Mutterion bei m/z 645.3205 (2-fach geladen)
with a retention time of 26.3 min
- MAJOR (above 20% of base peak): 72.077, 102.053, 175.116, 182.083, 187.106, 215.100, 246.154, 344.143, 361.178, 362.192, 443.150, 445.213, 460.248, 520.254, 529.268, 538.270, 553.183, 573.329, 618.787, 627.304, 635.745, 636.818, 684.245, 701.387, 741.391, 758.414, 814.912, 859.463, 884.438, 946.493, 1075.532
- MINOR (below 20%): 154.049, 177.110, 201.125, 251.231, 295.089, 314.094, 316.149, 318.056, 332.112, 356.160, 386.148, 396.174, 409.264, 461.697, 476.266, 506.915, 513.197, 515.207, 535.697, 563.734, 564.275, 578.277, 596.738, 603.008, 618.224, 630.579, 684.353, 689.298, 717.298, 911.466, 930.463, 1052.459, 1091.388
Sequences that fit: {"VDESTGQIVDAR": "99%"}
Chemical formula: C52H88N16O22; Calculated monoisotopic mass: 1288.6259 Da; Matched intensity: 50%; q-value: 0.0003; Protein: Iron-sulfur cluster assembly protein (L484_015026, W9RQC1); Position in protein: 74-85; Neutral mass: 1288.626 Da
Fragment ions: 102.05 -> immonium E; 175.12 -> y(1); 187.11 -> a(2); 215.10 -> b(2); 246.15 -> y(2); 316.15 -> a(3); 344.14 -> b(3); 361.18 -> y(3); 460.25 -> y(4); 529.27 -> y(10)-H2O^2; 538.27 -> y(10)^2; 573.33 -> y(5); 684.35 -> y(6)-NH3; 701.39 -> y(6); 717.30 -> b(7); 741.39 -> y(7)-NH3; 758.41 -> y(7); 859.46 -> y(8); 946.49 -> y(9); 1075.53 -> y(10)

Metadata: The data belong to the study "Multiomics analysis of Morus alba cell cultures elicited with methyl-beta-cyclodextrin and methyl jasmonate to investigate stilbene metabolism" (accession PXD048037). The sample analysed here came from Morus alba. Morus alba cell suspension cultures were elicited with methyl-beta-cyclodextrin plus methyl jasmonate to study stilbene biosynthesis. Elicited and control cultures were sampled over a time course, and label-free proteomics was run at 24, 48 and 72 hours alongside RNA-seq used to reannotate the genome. Protease for the digest: trypsin. The mass spectrometer used was 6550 iFunnel Q-TOF LC/MS, with CID as the fragmentation method.